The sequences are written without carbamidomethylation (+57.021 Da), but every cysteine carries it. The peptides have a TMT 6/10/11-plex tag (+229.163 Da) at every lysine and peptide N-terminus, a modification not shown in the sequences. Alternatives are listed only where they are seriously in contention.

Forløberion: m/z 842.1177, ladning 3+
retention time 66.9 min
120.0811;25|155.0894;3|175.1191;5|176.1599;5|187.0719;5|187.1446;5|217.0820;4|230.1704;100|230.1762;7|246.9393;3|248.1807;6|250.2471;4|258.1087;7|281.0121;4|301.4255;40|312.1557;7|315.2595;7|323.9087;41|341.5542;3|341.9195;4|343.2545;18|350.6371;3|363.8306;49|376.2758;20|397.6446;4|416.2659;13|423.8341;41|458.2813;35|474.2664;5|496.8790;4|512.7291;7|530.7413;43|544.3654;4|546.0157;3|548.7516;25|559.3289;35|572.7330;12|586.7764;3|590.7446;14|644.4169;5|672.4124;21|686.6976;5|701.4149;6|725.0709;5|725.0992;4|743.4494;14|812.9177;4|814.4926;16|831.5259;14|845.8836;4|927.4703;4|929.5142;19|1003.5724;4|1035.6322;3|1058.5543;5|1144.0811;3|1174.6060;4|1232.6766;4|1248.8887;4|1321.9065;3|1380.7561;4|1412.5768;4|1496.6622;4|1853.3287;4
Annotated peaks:
376.2758,y1
831.5259,y5
416.2659,y5^2
1003.5724,y7
1232.6766,y9
343.2545,b1
458.2813,b2
559.3289,b3
672.4124,b4
743.4494,b5
814.4926,b6
929.5142,b7
1058.5543,b8
701.4149,y4-NH3
315.2595,a1
644.4169,a4
258.1087,int AAD
120.0811,F immonium
230.1704,tag ion
Rank 1: IDTIAADESFTQGDLGERK - 0.99
Chemical formula: C103[13C]8H180N26[15N]2O38
Calculated mass: 2523.3222 Da
Error: +3.6 ppm
Cleavages seen: 12 of 18
Order not shown by the fragments: S9-F10, T11-Q12, G13-D14, L15-R18

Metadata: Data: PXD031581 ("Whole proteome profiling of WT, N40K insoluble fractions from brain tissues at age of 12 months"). The sample was sourced from Mus musculus. Recorded for this sample: run type: fraction series; material: hippocampus; time: 12 months of age; extract: RIPA-insoluble fraction (8 M urea, 2% SDS); tmt mix: wild type and N40K transgenic; fraction: 35. Enzyme: trypsin. Mass spectrometer Q Exactive HF, fragmentation HCD.